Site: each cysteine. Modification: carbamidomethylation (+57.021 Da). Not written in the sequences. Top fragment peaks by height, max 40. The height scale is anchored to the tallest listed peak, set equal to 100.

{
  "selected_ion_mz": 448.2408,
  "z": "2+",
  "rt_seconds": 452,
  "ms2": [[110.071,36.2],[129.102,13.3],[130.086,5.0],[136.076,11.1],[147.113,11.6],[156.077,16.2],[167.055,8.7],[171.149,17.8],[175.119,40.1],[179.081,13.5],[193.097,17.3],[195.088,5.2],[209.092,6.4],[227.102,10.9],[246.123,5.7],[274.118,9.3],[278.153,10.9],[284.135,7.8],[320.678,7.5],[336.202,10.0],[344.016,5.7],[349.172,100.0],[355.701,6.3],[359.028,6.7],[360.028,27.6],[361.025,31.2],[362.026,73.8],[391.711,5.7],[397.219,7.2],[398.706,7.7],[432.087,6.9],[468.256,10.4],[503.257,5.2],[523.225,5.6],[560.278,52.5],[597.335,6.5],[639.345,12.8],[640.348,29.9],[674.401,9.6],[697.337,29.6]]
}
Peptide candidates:
1. VVHGVNDR - 99%
Chemical formula: C37H62N14O12
Calculated mass: 894.4672 Da
Cleavages seen: 5 of 7
Species: Phaffia rhodozyma
Measured neutral mass: 894.467 Da
Assigned peaks: 110.071 -> immonium H; 171.149 -> a2; 175.119 -> y1; 195.088 -> internal-HG; 336.202 -> b3; 349.172 -> y6++; 398.706 -> y7++; 503.257 -> y4; 560.278 -> y5; 697.337 -> y6

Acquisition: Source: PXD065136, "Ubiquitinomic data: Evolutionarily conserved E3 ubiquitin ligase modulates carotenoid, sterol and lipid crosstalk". The biological material was derived from Phaffia rhodozyma. Recorded for this sample: strain: CBS 6938; material: cells; time: 12 h culture; extract: K-ε-GG ubiquitin remnant peptide enrichment. The protease used was trypsin. Setup: Q Exactive HF-X, HCD.